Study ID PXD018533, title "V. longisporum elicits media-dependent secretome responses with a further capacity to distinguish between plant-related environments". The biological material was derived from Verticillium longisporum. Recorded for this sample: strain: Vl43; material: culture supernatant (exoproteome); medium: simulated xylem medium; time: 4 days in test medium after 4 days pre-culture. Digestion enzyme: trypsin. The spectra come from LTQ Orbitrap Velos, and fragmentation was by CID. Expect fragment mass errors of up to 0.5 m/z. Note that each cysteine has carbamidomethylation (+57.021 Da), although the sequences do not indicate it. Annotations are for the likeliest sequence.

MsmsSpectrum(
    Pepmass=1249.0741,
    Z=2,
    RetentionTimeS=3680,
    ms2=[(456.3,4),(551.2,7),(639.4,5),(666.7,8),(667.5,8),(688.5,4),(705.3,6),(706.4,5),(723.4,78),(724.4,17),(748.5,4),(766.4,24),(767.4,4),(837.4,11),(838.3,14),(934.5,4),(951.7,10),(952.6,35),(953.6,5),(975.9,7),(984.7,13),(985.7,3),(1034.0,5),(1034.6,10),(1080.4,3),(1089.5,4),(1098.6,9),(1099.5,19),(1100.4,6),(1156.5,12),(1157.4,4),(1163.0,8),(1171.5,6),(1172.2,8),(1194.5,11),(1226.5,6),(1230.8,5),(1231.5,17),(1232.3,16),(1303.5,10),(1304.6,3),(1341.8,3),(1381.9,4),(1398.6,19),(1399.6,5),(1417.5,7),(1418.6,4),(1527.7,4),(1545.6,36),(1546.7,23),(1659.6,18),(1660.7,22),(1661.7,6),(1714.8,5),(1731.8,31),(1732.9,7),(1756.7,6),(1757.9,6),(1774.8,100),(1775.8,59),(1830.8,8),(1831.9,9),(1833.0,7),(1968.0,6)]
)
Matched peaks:
ion	m/z
y3	456.3
y6	723.4
y7	838.3
y9	1080.4
y10	1194.5
y11	1341.8
y12	1398.6
y13	1545.6
y14	1660.7
y15	1731.8
y16	1830.8
y17	1968.0
y17^2	984.7
y18^2	1034.0
y19^2	1098.6
b6	667.5
b7	766.4
b8	837.4
b9	952.6
b10	1099.5
b11	1156.5
b12	1303.5
b15	1659.6
b16	1774.8
y4-H2O	551.2
y6-H2O	705.3
y13-H2O	1527.7
y15-NH3	1714.8
y19-H2O^2	1089.5
b7-H2O	748.5
b16-H2O	1756.7
a6	639.4
y6+i	724.4
b7+i	767.4
b9+i	953.6
b10+i	1100.4
b11+i	1157.4
b12+i	1304.6
y14+i	1661.7
y15+i	1732.9
b16+i	1775.8
Ranking:
* SVDEVHVADFGFNELDGPLNWH (prob. 0.99)
PTMs: none
Formula: C113H157N29O36
Calculated mass: 2496.1346 Da
Error: -0.4 ppm
Intensity explained: 78%
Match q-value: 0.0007
Cleavage: one end was not made by the enzyme